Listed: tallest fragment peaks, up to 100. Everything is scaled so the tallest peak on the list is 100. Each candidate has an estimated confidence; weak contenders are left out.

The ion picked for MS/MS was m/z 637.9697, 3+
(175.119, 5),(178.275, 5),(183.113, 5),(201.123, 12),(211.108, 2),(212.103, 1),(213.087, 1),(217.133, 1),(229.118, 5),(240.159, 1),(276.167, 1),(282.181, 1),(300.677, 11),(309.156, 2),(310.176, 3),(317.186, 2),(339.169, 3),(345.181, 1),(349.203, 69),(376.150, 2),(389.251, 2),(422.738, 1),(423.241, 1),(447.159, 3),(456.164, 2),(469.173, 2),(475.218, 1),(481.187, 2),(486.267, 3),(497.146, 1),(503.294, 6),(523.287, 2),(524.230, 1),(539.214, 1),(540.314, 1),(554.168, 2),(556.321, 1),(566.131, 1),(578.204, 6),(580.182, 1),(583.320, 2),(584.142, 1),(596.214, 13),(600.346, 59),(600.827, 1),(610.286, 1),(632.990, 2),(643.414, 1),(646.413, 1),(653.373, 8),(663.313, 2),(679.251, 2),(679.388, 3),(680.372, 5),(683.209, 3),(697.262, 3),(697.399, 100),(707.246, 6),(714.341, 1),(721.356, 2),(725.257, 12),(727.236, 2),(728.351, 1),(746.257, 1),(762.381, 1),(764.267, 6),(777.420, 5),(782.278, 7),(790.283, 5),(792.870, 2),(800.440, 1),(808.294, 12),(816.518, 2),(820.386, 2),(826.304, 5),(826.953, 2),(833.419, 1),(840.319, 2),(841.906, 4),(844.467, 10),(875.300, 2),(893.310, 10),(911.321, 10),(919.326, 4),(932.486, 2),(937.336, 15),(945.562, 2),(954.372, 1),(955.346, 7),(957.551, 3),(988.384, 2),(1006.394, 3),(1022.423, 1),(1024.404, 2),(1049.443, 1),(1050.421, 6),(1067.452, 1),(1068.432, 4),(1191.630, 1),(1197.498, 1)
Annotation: 175.119 (y1 +R), 276.167 (y2 +T), 389.251 (y3 +L), 503.294 (y4 +N), 600.346 (y5 +P), 300.677 (y5^2), 697.399 (y6 +P), 349.203 (y6^2), 844.467 (y7 +F), 422.738 (y7^2), 957.551 (y8 +L), 229.118 (b2 +EV), 596.214 (b5 +VED(al)), 725.257 (b6 +E), 826.304 (b7 +T), 955.346 (b8 +E), 1068.432 (b9 +L), 486.267 (y4-NH3), 583.320 (y5-NH3), 679.388 (y6-H2O), 680.372 (y6-NH3), 211.108 (b2-H2O), 310.176 (b3-H2O), 578.204 (b5-H2O), 707.246 (b6-H2O), 808.294 (b7-H2O), 937.336 (b8-H2O), 1050.421 (b9-H2O), 1197.498 (b10-H2O), 201.123 (a2), 697.262 (a6), 212.103 (PN internal), 309.156 (PPN internal), 497.146 (VED(al)E internal), 523.287 (PPNLT internal)
Ranked matches:
1. EVVEDETELFPPNLTR, carrying an aluminium ion in place of three protons (+23.958 Da) at an undetermined site, 90%
Neutral mass: 1910.887 Da

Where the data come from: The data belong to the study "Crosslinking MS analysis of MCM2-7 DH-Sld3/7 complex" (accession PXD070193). The sample comes from Saccharomyces cerevisiae. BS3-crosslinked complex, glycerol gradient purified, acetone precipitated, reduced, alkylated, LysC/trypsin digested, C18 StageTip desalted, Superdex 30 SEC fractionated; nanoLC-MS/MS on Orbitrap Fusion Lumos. Experimental condition: run type: fraction series; material: purified MCM2-7 double hexamer-Sld3/Sld7 protein complex; treatment: BS3 crosslinking; dose: 5 mM BS3; extract: tryptic peptides, size exclusion enriched crosslinked peptides; fraction: SEC fraction 10. Cleavage enzyme: trypsin. Instrument | Orbitrap Fusion Lumos.